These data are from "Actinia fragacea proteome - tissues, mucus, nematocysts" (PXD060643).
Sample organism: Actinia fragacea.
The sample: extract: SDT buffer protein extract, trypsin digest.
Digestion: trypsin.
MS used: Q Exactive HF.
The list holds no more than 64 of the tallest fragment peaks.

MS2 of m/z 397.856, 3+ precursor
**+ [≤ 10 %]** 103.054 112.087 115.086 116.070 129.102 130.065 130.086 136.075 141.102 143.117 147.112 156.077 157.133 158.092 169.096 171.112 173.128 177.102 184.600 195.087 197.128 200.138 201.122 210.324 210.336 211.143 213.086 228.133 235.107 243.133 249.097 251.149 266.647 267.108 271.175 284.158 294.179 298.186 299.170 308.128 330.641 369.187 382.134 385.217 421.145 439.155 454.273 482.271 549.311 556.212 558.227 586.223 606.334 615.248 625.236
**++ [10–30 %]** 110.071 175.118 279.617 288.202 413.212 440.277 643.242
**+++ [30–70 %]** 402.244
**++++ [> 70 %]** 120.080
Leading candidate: DEHGFGFNIR (prob. 99%)
PTMs: none
Elemental formula: C53H74N16O16
Calculated monoisotopic mass: 1190.5469 Da
Explained intensity: 62%
Source protein: Disks large homolog 1-like (LOC116299640, A0A6P8I6L3)
Residues: 49-58
Order not fixed by the main ion series: D1-H3
Fragment ions: 110.071 is Imm-H | 112.087 is Imm-R-NH3 | 120.080 is Imm-F | 158.092 is y1-NH3 | 175.118 is y1 | 195.087 is HG internal | 200.138 is NI-CO internal | 228.133 is NI internal | 249.097 is EH-H2O internal | 266.647 is y4-NH3++ | 267.108 is EH internal | 271.175 is y2-NH3 | 288.202 is y2 | 382.134 is b3 | 385.217 is y3-NH3 | 402.244 is y3 | 421.145 is b4-H2O | 439.155 is b4 | 549.311 is y4 | 558.227 is a5 | 586.223 is b5 | 606.334 is y5 | 615.248 is a6 | 625.236 is b6-H2O | 643.242 is b6